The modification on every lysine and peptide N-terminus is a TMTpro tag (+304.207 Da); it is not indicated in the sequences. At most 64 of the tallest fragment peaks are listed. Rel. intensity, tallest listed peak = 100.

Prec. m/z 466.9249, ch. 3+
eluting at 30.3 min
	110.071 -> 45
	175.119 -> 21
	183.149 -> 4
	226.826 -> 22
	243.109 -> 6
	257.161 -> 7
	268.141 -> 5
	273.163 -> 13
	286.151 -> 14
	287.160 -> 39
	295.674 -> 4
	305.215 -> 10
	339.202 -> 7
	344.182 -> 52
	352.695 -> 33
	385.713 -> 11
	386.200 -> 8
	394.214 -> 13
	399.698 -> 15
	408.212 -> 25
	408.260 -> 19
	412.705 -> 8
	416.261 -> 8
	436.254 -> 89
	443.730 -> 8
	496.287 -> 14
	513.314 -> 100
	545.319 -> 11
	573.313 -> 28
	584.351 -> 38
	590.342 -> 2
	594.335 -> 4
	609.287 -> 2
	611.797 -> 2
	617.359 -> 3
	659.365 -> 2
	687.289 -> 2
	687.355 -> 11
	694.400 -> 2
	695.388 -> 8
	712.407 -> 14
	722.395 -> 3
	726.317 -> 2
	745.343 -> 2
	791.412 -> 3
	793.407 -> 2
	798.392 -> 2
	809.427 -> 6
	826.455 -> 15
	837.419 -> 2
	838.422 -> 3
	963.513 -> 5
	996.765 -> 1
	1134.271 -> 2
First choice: MHNQAPIQR (confident, 99%)
Share of listed intensity explained: 80%
Neutral mass: 1397.753 Da
Residues the ladder does not order: I7-Q8
Fragment matches: 110.071 (immonium H) | 175.119 (y1) | 243.109 (internal-NQ) | 257.161 (y4 2+) | 286.151 (y2-NH3) | 287.160 (b2 2+) | 305.215 (whole tag) | 339.202 (internal-PIQ) | 344.182 (b3 2+) | 399.698 (b4-NH3 2+) | 408.212 (b4 2+) | 408.260 (a1) | 416.261 (y3) | 436.254 (b1) | 443.730 (b5 2+) | 496.287 (y4-NH3) | 513.314 (y4) | 545.319 (a2) | 573.313 (b2) | 584.351 (y5) | 659.365 (a3) | 687.355 (b3) | 695.388 (y6-NH3) | 712.407 (y6) | 798.392 (b4-NH3) | 809.427 (y7-NH3) | 826.455 (y7) | 963.513 (y8)

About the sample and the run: Digestion was done with trypsin. Measured on Orbitrap Fusion Lumos.